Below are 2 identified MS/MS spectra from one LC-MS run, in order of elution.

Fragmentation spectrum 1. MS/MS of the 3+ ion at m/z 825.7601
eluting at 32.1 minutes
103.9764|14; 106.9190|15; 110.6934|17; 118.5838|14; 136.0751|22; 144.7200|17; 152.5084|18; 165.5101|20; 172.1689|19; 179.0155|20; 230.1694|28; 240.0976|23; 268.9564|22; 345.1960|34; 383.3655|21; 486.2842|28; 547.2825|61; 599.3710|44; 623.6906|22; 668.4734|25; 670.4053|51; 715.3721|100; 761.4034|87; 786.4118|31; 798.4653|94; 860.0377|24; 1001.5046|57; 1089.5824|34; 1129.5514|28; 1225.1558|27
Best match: [+229.1629]-QQLAQYQQQQSQAPAPSTSR picked at isotope +1 0.99
Modified residues: a TMT 6/10/11-plex tag on the N-terminus | Backbone bonds with an ion: 10 of 19 | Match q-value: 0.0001 | Measured neutral mass: 2474.258 Da (M+1 peak) | Residues whose order the peaks leave open: Q1-Q2, Y6-Q7, S11-Q12, P14-A15, P16-R20
Fragment matches: 715.3721 is y7, 798.4653 is b5, 547.2825 is y5, 1001.5046 is y10, 670.4053 is b4, 599.3710 is b3, 1089.5824 is b7, 786.4118 is y8, 230.1694 is cleaved tag, 1129.5514 is y11, 486.2842 is b2, 136.0751 is Y immonium

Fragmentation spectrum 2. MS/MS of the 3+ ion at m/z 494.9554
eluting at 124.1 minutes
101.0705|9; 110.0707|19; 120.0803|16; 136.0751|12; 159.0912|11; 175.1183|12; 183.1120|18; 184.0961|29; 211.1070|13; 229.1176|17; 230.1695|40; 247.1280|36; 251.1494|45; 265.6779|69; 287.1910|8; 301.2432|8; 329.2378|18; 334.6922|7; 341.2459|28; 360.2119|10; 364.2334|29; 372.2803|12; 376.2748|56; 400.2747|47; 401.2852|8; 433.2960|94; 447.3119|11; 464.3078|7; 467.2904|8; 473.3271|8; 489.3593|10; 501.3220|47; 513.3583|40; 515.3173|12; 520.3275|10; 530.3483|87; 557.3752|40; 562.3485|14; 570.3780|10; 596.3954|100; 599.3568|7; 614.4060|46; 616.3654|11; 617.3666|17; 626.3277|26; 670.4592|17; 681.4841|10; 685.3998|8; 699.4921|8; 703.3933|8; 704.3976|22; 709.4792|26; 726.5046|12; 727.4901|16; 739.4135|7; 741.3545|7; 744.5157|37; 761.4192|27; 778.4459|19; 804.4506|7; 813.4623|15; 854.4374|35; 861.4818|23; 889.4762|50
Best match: LHLFDIDVPGK[+229.1629] 0.99
Modified residues: a TMT 6/10/11-plex tag on K11 | Backbone bonds with an ion: 8 of 10 | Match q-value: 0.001 | Measured neutral mass: 1481.844 Da | Residues whose order the peaks leave open: L1-H2, F4-D5
Fragment matches: 433.2960 is y2, 530.3483 is y3, 265.6779 is y3²⁺, 376.2748 is y1, 251.1494 is b2, 230.1695 is cleaved tag, 854.4374 is b7, 364.2334 is b3, 626.3277 is b5, 110.0707 is H immonium, 120.0803 is F immonium, 739.4135 is b6

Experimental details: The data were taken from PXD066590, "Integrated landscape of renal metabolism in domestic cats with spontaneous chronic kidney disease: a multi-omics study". The sample was taken from Felis catus. Recorded for this sample: material: kidney cortex. Digestion enzyme: trypsin. Source instrument: Orbitrap Fusion Lumos.